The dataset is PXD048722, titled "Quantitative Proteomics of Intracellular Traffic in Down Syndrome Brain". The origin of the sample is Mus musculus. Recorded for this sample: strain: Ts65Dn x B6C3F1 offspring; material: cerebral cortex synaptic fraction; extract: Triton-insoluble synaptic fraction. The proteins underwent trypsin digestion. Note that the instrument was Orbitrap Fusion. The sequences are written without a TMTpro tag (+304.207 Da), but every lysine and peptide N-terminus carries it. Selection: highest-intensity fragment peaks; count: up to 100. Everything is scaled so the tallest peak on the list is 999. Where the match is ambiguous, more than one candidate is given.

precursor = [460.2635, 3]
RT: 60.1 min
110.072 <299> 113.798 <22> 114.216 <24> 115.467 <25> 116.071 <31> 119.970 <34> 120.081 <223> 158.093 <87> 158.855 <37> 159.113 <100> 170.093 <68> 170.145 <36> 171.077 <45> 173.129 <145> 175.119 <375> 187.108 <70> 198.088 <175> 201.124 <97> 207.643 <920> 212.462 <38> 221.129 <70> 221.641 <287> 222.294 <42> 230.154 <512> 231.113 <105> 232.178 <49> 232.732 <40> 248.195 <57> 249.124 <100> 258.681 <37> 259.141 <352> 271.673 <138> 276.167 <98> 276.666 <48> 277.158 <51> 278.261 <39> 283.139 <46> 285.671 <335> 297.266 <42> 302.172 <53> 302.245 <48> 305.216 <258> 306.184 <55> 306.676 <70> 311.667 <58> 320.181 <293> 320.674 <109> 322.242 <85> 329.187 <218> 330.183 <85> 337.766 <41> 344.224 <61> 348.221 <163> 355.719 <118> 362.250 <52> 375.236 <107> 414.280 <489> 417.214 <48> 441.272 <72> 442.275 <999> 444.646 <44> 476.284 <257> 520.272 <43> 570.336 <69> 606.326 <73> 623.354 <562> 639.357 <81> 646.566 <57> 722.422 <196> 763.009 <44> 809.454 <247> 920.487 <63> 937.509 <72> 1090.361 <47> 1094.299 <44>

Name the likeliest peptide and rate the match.
1. HQSVFTVTR (confidence 0.99)

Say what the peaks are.
110.072 (imm H), 120.081 (imm F), 158.093 (y1-NH3), 159.113 (int. SV-CO), 173.129 (int. TV-CO), 175.119 (y1), 187.108 (int. SV), 201.124 (int. TV), 221.129 (int. FT-CO), 221.641 (b1^2), 231.113 (int. FT-H2O), 249.124 (int. FT), 259.141 (y2-NH3), 276.167 (y2), 276.666 (b2-H2O^2), 277.158 (b2-NH3^2), 285.671 (b2^2), 302.172 (int. TVT), 305.216 (intact tag), 320.181 (b3-H2O^2), 320.674 (b3-NH3^2), 329.187 (b3^2), 375.236 (y3), 414.280 (a1), 442.275 (b1), 476.284 (y4), 570.336 (b2), 606.326 (y5-NH3), 623.354 (y5), 639.357 (b3-H2O), 722.422 (y6), 809.454 (y7), 920.487 (y8-NH3), 937.509 (y8)